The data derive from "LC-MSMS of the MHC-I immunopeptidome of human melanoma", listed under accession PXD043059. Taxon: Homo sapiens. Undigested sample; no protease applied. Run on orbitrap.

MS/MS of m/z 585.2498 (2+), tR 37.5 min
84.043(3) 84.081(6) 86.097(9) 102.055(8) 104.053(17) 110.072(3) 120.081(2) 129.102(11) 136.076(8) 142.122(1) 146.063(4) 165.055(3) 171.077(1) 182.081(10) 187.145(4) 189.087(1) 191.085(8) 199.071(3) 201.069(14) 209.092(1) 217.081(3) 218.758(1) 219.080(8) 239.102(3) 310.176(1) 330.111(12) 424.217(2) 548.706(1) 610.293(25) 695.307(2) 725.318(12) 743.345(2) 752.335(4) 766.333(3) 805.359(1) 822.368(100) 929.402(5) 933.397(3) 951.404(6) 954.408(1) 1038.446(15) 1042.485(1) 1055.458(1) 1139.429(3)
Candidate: MSEPDGRASGY 99%
PTMs: none
Calculated mass: 1168.4819 Da
Cleavages seen: 7 of 10
Protein match: Exocyst complex component 6 (EXOC6, Q8TAG9)
Location: 622-632
Protein's organism: Homo sapiens
Order not fixed by the main ion series: G6-S9
Peak identities:
84.043(3) [Imm-E-H2O] 84.081(6) [?] 86.097(9) [?] 102.055(8) [Imm-E] 104.053(17) [Imm-M] 110.072(3) [?] 120.081(2) [?] 129.102(11) [?] 136.076(8) [Imm-Y] 142.122(1) [?] 146.063(4) [?] 165.055(3) [?] 171.077(1) [?] 182.081(10) [y1] 187.145(4) [?] 189.087(1) [internal-SE-CO] 191.085(8) [a2] 199.071(3) [internal-SE-H2O] 201.069(14) [b2-H2O] 209.092(1) [?] 217.081(3) [internal-SE] 218.758(1) [?] 219.080(8) [b2] 239.102(3) [y2] 310.176(1) [?] 330.111(12) [b3-H2O] 424.217(2) [?] 548.706(1) [?] 610.293(25) [y6] 695.307(2) [?] 725.318(12) [y7] 743.345(2) [?] 752.335(4) [?] 766.333(3) [?] 805.359(1) [?] 822.368(100) [y8] 929.402(5) [?] 933.397(3) [y9-H2O] 951.404(6) [y9] 954.408(1) [?] 1038.446(15) [y10] 1042.485(1) [?] 1055.458(1) [?] 1139.429(3) [?]